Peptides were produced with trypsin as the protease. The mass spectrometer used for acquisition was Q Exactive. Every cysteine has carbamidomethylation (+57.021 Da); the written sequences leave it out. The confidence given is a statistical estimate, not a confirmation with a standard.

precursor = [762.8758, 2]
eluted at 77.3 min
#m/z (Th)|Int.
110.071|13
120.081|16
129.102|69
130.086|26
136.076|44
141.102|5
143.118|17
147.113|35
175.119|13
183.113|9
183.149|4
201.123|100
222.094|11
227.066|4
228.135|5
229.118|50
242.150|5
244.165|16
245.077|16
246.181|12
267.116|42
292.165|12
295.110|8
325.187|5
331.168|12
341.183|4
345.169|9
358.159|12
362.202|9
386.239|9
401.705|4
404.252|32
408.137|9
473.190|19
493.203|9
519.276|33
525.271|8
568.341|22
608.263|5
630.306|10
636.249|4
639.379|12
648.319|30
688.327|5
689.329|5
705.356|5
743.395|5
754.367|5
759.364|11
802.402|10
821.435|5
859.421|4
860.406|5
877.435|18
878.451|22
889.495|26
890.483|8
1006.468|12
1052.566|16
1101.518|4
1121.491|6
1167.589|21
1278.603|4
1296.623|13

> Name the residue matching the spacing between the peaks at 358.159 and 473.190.
The interval measures 115.031 and matches aspartate (D), residue mass 115.027.

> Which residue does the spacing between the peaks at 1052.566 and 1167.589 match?
Taking the difference yields 115.023, in agreement with aspartate (D), residue mass 115.027.

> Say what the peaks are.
{"147.11": "y1", "246.18": "y2", "404.25": "y4", "519.28": "y5", "648.32": "y6", "889.50": "y8", "1052.57": "y9", "1167.59": "y10", "1296.62": "y11", "705.36": "y12^2", "229.12": "b2", "358.16": "b3", "473.19": "b4", "636.25": "b5", "877.44": "b7", "1006.47": "b8", "1121.49": "b9", "129.10": "y1-H2O", "130.09": "y1-NH3", "386.24": "y4-H2O", "630.31": "y6-H2O", "743.40": "y7-H2O", "1278.60": "y11-H2O", "859.42": "b7-H2O", "860.41": "b7-NH3", "201.12": "a2", "754.37": "parent-NH3^2", "227.07": "int ED-H2O", "245.08": "int ED", "292.17": "int YK", "408.14": "int EDY", "136.08": "Y immonium"}

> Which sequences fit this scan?
1) DLEDYKIEN[Deamidated]GTVK (confident)

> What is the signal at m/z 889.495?
The ion observed at m/z 889.495 is y8. It represents the last 8 residues (KIENGTVK), charge 1+.

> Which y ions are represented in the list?
y1, y2, y4, y5, y6, y8, y9, y10, y11 and y12.

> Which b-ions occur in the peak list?
b2, b3, b4, b5, b7, b8 and b9.